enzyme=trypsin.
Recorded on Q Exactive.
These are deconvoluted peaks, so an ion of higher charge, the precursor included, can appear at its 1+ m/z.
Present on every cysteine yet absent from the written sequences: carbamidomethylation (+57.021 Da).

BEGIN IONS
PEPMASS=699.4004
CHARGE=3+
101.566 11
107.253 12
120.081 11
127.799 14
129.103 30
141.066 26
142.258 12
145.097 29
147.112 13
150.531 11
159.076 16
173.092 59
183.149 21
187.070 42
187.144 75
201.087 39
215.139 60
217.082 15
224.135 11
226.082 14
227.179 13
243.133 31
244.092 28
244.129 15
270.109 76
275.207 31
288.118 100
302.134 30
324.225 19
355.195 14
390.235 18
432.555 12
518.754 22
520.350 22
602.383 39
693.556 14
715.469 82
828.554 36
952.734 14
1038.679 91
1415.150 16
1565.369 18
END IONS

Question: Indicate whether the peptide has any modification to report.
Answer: No modification to report.

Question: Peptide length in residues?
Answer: Its length is 19 residues.

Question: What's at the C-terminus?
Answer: Lysine, symbol K.

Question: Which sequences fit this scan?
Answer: ADTLTAELENPLILLVDKK [0.99]

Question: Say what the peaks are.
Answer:
y1-H2O: 129.103
int(TA-CO): 145.097
y1: 147.112
a2: 159.076
int(TA): 173.092
b2: 187.070
int(TL-CO): 187.144
int(AE): 201.087
int(TL): 215.139
int(DT): 217.082
int(EN-H2O): 226.082
int(EL): 243.133
int(EN): 244.092
int(DK): 244.129
b3-H2O: 270.109
y2: 275.207
b3: 288.118
int(TAE): 302.134
int(PLI): 324.225
y3: 390.235
y5: 602.383
y6: 715.469
y7: 828.554
y9: 1038.679

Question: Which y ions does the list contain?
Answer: y1, y2, y3, y5, y6, y7 and y9.

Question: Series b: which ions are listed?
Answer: b2 and b3.

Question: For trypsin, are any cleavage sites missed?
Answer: 1 in total, after K18.